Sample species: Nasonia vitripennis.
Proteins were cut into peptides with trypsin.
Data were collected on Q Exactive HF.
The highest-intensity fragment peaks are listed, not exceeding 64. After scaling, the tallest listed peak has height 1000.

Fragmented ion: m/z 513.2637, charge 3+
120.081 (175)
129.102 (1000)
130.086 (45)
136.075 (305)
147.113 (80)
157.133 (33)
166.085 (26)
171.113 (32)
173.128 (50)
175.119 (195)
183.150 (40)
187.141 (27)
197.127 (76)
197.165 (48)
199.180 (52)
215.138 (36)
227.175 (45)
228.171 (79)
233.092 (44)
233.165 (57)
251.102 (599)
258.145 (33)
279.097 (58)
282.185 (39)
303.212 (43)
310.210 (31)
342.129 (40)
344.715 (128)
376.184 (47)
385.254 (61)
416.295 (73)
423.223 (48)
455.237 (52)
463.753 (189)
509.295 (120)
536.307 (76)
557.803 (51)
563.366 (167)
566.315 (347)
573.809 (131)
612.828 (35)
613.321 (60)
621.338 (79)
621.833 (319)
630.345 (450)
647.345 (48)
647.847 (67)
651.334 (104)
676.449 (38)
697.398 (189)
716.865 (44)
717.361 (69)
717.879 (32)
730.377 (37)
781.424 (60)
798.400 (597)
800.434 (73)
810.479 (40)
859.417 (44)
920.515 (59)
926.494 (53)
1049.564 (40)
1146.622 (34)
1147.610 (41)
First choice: DYQNSIEFRPLR
Posterior probability: 99%
Mods: none
Calculated mass: 1536.7685 Da
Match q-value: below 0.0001
Order not shown by the fragments: D1-Y2, S5-E7, F8-R9, P10-L11
Fragment ions: 120.081: immonium F, 136.075: immonium Y, 175.119: y1, 251.102: a2, 279.097: b2, 344.715: y5 2+, 385.254: y3, 509.295: y8 2+, 557.803: y9-NH3 2+, 566.315: y9 2+, 621.338: y10-H2O 2+, 621.833: y10-NH3 2+, 630.345: y10 2+, 800.434: y6-NH3
Another precursor seems to contribute: KIFPEDEIFLKR, charge 3, m/z 512.29; its peaks: 303.212: y2, 416.295: y3, 563.366: y4, 676.449: y5, 730.377: b6, 859.417: b7, 920.515: y7, 1049.564: y8